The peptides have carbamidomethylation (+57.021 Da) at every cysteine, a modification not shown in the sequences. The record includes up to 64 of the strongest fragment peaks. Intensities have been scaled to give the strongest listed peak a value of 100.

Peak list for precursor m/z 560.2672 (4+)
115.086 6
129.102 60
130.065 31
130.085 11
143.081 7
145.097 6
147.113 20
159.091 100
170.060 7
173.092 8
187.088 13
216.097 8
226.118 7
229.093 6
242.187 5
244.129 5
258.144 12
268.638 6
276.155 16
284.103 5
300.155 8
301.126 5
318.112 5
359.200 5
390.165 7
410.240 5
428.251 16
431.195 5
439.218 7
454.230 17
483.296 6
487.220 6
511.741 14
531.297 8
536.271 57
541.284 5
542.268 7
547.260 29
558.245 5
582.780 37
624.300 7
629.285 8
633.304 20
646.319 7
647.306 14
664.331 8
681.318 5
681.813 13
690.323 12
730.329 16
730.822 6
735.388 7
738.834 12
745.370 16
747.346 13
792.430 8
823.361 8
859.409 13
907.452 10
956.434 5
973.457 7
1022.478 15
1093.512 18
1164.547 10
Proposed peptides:
#1 KLGEMWNNTAADDKQPYEK | 0.99
Chemical formula: C97H148N26O33S
Error: -1.2 ppm
Share of listed intensity explained: 84%
Backbone bonds with an ion: 15 of 18
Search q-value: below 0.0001
Observed mass: 2237.040 Da
Residues whose order the peaks leave open: K1-L2, G3-E4, M5-W6
Identified fragments: 147.11 = y1, 276.16 = y2, 439.22 = y3, 536.27 = y4, 268.64 = y4 2+, 664.33 = y5, 792.43 = y6, 907.45 = y7, 454.23 = y7 2+, 1022.48 = y8, 511.74 = y8 2+, 1093.51 = y9, 547.26 = y9 2+, 1164.55 = y10, 582.78 = y10 2+, 633.30 = y11 2+, 690.32 = y12 2+, 747.35 = y13 2+, 242.19 = b2, 428.25 = b4, 745.37 = b6, 859.41 = b7, 973.46 = b8, 129.10 = y1-H2O, 130.09 = y1-NH3, 258.14 = y2-H2O, 646.32 = y5-H2O, 647.31 = y5-NH3, 624.30 = y11-H2O 2+, 681.32 = y12-H2O 2+, 681.81 = y12-NH3 2+, 738.83 = y13-NH3 2+, 410.24 = b4-H2O, 541.28 = b5-H2O, 542.27 = b5-NH3, 956.43 = b8-NH3, 115.09 = int AA-CO, 143.08 = int AA, 145.10 = int TA-CO, 173.09 = int TA, 216.10 = int NT, 226.12 = int QP, 229.09 = int NN, 244.13 = int DK, 300.16 = int LGE, 318.11 = int GEM, 390.17 = int PYE, 431.20 = int LGEM, 159.09 = imm. W

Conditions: Organisms in this study: Homo sapiens and Mus musculus. The digest was prepared with trypsin. The data were collected using HCD fragmentation.